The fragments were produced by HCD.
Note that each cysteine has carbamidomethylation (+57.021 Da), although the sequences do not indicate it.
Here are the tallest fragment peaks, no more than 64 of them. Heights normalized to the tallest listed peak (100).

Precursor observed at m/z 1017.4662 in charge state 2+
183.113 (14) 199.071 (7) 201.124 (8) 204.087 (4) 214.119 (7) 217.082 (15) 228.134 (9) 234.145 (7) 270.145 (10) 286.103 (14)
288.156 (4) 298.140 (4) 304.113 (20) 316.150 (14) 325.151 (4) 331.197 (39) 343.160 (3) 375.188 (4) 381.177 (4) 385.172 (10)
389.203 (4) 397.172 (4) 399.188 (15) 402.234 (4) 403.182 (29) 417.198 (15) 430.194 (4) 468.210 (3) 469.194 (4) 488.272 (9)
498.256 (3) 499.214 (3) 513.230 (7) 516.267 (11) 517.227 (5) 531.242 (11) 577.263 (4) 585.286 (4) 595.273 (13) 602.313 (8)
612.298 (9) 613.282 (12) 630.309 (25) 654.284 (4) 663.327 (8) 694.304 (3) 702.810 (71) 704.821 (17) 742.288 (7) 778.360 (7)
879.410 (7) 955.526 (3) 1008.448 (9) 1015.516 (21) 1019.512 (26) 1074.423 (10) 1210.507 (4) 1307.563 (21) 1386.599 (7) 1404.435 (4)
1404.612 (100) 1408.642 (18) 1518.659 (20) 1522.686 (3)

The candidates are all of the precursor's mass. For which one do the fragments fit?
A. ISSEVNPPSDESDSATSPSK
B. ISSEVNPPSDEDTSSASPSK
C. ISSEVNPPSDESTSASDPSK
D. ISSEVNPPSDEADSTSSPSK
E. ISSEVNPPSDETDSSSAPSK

Answer: E
Compare the matched b and y ions: 15 for A, 16 for B, 15 for C, 15 for D and 18 for E.

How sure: very high, 99%
Peaks accounted for:
  183.113 b2-H2O
  199.071 int SE-H2O
  201.124 b2
  214.119 int VN
  217.082 int SE
  234.145 y2
  270.145 b3-H2O
  286.103 int SSE-H2O
  288.156 b3
  298.140 int SEV-H2O
  304.113 int SSE
  316.150 int SEV
  325.151 int EVN-H2O
  331.197 y3
  343.160 int EVN
  389.203 a4
  397.172 int PPSD
  399.188 b4-H2O
  402.234 y4
  403.182 int SSEV
  417.198 b4
  430.194 int SEVN
  488.272 a5
  498.256 b5-H2O
  516.267 b5
  602.313 a6
  612.298 b6-H2O
  613.282 b6-NH3
  630.309 b6
  654.284 y13++
  663.327 y7
  702.810 y14++
  778.360 y8
  879.410 y9
  1008.448 y10
  1210.507 y12
  1307.563 y13
  1386.599 y14-H2O
  1404.612 y14
  1518.659 y15